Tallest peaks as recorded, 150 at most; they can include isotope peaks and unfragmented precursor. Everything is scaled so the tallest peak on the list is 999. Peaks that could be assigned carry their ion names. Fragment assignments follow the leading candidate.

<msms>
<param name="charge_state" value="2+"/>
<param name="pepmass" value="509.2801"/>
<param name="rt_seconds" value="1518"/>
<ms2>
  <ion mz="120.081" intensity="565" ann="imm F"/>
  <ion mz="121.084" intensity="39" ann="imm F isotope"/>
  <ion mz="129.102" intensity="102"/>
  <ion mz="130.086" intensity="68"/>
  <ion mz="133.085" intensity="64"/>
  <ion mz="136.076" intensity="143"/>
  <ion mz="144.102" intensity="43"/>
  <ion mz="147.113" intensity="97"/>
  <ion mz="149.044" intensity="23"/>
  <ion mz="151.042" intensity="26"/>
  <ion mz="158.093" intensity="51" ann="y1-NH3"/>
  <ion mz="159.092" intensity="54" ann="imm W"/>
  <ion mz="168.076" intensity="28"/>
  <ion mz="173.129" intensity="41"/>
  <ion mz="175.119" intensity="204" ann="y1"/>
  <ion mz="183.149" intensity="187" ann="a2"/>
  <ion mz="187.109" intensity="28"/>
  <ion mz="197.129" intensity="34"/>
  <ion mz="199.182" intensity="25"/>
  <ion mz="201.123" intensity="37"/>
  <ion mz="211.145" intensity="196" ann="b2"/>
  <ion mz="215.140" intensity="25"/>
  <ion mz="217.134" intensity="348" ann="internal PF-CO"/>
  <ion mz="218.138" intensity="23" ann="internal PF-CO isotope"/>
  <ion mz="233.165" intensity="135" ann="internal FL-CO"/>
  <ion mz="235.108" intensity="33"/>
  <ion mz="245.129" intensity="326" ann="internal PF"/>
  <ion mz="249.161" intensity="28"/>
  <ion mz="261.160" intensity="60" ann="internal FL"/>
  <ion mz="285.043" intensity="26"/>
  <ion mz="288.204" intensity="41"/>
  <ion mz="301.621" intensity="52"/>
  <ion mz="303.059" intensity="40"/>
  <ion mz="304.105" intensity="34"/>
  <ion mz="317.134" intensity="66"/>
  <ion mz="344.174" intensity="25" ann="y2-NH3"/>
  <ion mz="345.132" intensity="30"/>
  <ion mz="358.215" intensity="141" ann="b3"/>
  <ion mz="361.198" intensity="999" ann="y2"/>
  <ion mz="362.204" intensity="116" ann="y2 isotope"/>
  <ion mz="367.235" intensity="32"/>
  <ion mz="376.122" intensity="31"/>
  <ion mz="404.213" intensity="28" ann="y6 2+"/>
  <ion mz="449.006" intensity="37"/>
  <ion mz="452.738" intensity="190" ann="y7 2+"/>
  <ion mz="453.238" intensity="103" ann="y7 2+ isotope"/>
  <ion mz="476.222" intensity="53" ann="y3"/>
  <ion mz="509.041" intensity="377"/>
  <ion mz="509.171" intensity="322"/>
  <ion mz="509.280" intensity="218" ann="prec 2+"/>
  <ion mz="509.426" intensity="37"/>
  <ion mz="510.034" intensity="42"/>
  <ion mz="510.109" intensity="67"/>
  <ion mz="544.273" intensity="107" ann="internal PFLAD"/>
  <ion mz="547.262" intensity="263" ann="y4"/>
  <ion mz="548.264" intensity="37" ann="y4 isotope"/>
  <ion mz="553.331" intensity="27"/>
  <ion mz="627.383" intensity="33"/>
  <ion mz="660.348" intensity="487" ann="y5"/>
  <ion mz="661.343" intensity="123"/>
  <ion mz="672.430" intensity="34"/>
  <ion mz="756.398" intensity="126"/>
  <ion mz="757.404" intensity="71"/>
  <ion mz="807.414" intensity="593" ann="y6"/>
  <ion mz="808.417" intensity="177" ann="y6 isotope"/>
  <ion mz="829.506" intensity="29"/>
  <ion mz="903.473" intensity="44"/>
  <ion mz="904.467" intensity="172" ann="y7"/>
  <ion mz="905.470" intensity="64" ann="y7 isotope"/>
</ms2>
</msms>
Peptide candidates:
1. LPFLADWR [very strong, 99%]
Bonds covered: 7 of 7 | Precursor neutral mass: 1016.546 Da

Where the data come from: Protease used: trypsin. Acquisition details: instrument Q Exactive HF, fragmentation HCD.